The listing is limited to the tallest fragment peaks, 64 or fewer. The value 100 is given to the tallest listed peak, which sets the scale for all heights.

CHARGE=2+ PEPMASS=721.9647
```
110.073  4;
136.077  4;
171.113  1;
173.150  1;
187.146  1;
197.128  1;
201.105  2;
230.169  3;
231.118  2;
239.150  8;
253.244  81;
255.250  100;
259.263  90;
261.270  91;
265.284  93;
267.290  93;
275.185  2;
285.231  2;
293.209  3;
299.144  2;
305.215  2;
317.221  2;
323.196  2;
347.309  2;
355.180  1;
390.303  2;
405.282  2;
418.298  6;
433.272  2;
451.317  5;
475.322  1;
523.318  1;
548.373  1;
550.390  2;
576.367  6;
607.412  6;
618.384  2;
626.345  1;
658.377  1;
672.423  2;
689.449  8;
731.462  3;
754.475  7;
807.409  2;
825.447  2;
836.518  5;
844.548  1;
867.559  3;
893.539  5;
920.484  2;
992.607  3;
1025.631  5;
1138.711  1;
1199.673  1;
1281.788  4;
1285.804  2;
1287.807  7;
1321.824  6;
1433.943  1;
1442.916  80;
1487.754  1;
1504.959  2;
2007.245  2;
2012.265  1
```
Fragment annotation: cleaved tag 305.215, a1 390.303, b1 418.298, y1 451.317, b2 475.322, a3 548.373, y2 550.390, b3 576.367, y3 607.412, b4 689.449, y4 754.475, b5 836.518, y5 867.559, b6 893.539, b7 992.607, y7 1025.631, parent 1442.916
Peptide candidates:
  (tmtpro)-LGTIFGVK(tmtpro) - 0.90
Mods: a TMTpro tag on the N-terminus and a TMTpro tag on K8; Elemental formula: C56[13C]14H117N11[15N]4O16; Mass error: -0.4 ppm; Bond coverage: 7 of 7; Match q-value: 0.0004; Peptide ends: one end was not made by the enzyme; Order taken from the database: none

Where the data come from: The specimen is from Cricetulus griseus. The sample: run type: fraction series; strain: CHO-K1 GS; material: cells; extract: tryptic peptides, high pH reversed-phase fraction; fraction: fraction 4. Cleaved with trypsin. MS instrument: timsTOF Pro.